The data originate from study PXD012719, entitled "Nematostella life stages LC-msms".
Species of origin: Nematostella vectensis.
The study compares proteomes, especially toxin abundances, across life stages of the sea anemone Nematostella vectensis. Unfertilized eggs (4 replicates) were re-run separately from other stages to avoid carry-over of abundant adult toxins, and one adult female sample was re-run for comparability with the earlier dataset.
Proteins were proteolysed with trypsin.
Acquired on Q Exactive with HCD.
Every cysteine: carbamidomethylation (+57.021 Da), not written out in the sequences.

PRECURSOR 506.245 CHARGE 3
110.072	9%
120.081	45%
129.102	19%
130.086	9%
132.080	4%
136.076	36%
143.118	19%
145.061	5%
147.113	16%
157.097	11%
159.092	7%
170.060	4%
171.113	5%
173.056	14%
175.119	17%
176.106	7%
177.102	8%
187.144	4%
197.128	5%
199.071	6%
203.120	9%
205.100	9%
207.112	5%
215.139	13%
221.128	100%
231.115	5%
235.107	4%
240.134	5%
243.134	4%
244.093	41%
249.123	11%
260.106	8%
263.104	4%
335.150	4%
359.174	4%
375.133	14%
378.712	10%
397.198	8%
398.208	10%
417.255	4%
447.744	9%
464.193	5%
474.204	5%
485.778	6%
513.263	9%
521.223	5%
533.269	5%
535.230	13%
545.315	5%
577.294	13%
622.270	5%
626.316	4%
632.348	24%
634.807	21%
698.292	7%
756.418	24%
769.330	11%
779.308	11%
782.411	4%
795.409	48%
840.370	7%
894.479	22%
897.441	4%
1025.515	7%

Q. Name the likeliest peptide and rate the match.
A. TFDGAMVYSQNKR
P(correct): 99%

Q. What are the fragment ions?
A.
120.081 → imm F
136.076 → imm Y
145.061 → internal DG-28
173.056 → internal DG
175.119 → y1
221.128 → a2
231.115 → b2-18
235.107 → internal FD-28
244.093 → internal DGA
249.123 → b2
260.106 → internal GAM
263.104 → internal FD
359.174 → internal GAMV
375.133 → internal DGAM
398.208 → y6^2
417.255 → y3
447.744 → y7^2
513.263 → y8^2
545.315 → y4
577.294 → y10^2
632.348 → y5
634.807 → y11^2
795.409 → y6
894.479 → y7
1025.515 → y8

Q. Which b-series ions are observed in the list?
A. b2.

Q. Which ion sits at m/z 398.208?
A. The ion y6^2 accounts for m/z 398.208: the last 6 residues (YSQNKR), charge 2+.

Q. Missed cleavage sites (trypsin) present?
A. Cleavage did not occur after K12; the total is 1.